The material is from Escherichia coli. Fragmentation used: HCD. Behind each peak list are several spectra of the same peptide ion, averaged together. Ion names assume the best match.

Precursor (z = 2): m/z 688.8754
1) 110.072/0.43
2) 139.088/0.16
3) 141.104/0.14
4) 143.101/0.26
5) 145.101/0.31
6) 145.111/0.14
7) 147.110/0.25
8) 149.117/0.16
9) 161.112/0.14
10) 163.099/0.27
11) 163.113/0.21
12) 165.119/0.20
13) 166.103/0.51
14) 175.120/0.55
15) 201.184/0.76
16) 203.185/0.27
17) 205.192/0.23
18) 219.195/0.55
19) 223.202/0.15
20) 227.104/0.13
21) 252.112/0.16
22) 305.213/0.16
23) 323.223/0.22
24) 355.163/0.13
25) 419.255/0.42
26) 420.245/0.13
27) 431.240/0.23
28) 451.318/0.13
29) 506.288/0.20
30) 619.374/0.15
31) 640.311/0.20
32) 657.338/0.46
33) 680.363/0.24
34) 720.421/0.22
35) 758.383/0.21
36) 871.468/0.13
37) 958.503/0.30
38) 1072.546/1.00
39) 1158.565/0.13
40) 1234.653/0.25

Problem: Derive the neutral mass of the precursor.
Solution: From (m/z − 1.00728) × 2 we get 1375.736 Da.

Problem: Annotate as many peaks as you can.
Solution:
- y1 +R, 175.12
- y3 +QQ, 431.24
- y5 +PE, 657.34
- y6 +T, 758.38
- y7 +L, 871.47
- y8 +S, 958.50
- b1 +(itraq8)-N, 419.26
- b2 +S, 506.29
- b3 +L, 619.37
- b4 +T, 720.42
- y5-NH3, 640.31
- precursor-NH3²⁺, 680.36
- int PEQ, 355.16
- cleaved tag, 305.21

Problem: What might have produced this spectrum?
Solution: (itraq8)-NSLTPEQQR
Match probability: 99%
Other contenders: nothing close

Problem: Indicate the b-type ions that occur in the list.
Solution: b1, b2, b3 and b4.